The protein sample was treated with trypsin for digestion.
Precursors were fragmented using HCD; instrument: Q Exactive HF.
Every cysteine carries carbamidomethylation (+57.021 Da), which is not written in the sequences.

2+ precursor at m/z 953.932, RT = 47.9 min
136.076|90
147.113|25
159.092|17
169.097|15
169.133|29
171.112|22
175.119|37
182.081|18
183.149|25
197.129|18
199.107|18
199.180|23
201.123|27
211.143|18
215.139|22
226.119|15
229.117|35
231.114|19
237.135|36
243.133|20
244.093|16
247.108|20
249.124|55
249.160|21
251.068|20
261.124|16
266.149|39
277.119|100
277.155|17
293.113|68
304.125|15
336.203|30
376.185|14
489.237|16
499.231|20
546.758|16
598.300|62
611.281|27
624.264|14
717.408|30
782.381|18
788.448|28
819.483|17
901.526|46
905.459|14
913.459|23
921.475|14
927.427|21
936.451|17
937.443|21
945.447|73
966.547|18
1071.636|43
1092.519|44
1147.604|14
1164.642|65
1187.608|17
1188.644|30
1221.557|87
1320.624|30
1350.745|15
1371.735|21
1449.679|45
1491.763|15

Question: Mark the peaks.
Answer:
* 182.081 = y1+
* 237.135 = b2+
* 336.203 = b3+
* 598.300 = b5+
* 782.381 = b7+
* 945.447 = b8+
* 1092.519 = b9+
* 546.758 = b9++
* 1221.557 = b10+
* 611.281 = b10++
* 1320.624 = b11+
* 1449.679 = b12+
* 293.113 = y2-H2O+
* 927.427 = b8-H2O+
* 376.185 = int FEV
* 499.231 = int HVFD
* 624.264 = int PSYFE
* 136.076 = immonium Y

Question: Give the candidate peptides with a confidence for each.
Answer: VHVFDPSYFEVEFEY
Estimated confidence: almost certain

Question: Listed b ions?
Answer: b2, b3, b5, b7, b8, b9, b10, b11 and b12.

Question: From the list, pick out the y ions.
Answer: y1.

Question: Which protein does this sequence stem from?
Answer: Eukaryotic translation initiation factor 3 subunit I (pdam_00019945, A0A3M6UR37, Pocillopora damicornis), residues 303 to 317 (other genes whose proteins hold it: 1).